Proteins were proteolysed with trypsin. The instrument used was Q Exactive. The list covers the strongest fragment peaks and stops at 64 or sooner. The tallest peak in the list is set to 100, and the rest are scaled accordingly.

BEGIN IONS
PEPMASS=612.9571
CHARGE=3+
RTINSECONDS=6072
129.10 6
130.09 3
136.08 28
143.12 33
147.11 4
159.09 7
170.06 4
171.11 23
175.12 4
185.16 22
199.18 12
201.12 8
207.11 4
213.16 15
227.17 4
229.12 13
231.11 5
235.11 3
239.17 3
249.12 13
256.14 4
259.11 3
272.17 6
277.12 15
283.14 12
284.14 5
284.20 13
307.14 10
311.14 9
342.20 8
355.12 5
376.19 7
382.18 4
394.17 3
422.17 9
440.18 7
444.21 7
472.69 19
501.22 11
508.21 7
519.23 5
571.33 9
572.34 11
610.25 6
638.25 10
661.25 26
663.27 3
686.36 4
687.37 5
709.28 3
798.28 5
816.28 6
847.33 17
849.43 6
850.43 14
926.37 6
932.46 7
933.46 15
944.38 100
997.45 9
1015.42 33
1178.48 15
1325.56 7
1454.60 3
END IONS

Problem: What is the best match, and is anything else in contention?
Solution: AVLVEFYAPWC(cam)GHC(cam)K, very high

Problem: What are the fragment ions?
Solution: y7+ at 944.38 | y8+ at 1015.42 | a2+ at 143.12 | immonium Y at 136.08 | y5+ at 661.25 | b2+ at 171.11 | internal VL-CO at 185.16 | y7++ at 472.69 | y6+ at 847.33 | internal VL at 213.16 | internal EF at 277.12 | y9+ at 1178.48 | internal EF-CO at 249.12 | internal VE at 229.12 | b3+ at 284.20 | internal FY-CO at 283.14 | y4+ at 501.22 | y2+ at 307.14 | internal PWC(cam)GH at 638.25 | internal EFY-H2O at 422.17 | internal FY at 311.14 | internal LVE at 342.20 | internal VE-CO at 201.12 | y10+ at 1325.56 | internal EFY at 440.18 | immonium W at 159.09 | y8++ at 508.21 | internal VEF at 376.19 | y1-H2O+ at 129.10 | internal C(cam)GH at 355.12 | internal PWC(cam)GHC(cam) at 798.28 | internal FYA at 382.18 | y1+ at 147.11 | internal YA-CO at 207.11 | y1-NH3+ at 130.09 | internal EF-H2O at 259.11 | internal YA at 235.11 | y11+ at 1454.60

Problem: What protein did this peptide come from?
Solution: Protein disulfide-isomerase (MEDL_49254, A0A8S3TYR7), residues 383 to 397.